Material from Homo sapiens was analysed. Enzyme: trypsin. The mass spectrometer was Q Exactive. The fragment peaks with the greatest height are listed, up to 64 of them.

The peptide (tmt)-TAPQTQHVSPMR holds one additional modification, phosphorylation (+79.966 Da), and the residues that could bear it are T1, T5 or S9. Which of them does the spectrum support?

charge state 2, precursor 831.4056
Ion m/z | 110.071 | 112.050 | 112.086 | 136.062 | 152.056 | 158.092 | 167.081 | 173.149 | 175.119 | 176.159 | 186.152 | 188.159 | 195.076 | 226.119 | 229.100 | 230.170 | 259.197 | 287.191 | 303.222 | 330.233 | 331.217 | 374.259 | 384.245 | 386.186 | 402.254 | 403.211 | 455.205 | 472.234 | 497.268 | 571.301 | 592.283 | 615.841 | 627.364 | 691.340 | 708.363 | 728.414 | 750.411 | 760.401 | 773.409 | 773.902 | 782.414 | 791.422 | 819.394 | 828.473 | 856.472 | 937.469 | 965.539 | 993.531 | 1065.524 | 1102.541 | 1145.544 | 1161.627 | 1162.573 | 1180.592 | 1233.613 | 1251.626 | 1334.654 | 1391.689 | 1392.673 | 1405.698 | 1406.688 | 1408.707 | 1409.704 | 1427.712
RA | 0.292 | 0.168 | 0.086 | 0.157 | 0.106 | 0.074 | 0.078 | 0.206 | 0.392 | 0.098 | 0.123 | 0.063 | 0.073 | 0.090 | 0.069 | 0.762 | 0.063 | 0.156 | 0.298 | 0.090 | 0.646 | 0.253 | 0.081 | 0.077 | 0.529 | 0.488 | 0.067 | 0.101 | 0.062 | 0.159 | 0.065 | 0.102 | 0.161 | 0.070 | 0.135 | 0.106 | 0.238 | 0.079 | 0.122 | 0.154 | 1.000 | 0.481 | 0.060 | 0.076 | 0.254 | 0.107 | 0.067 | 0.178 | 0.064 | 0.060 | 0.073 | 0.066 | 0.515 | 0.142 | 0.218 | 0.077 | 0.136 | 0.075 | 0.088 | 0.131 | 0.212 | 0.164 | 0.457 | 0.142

Looking at b5 at 728.414, b6 at 856.472 and b7 at 993.531, the match is with S9, not with T5. Fits S9, not T1: b1 at 331.217, b2 at 402.254 and b6 at 856.472. The site is S9, that is, (tmt)-TAPQTQHVS(ph)PMR.

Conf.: secure
Identified fragments:
782.414 → precursor-H3PO4^2
230.170 → intact tag
331.217 → b1
402.254 → b2
1162.573 → y10-H3PO4
403.211 → y3
175.119 → y1
303.222 → a1
110.071 → imm. H
856.472 → b6
374.259 → a2
1233.613 → y11-H3PO4
993.531 → b7
627.364 → b4
571.301 → y5-H3PO4
708.363 → y6-H3PO4
937.469 → y8-H3PO4
728.414 → b5
472.234 → y4-H3PO4
226.119 → int PQ
112.086 → imm. R-NH3
384.245 → b2-H2O
386.186 → y3-NH3
828.473 → a6
158.092 → y1-NH3
229.100 → int PM
965.539 → a7
1161.627 → b9-H3PO4
592.283 → int PQTQH
1065.524 → y9-H3PO4
497.268 → b7^2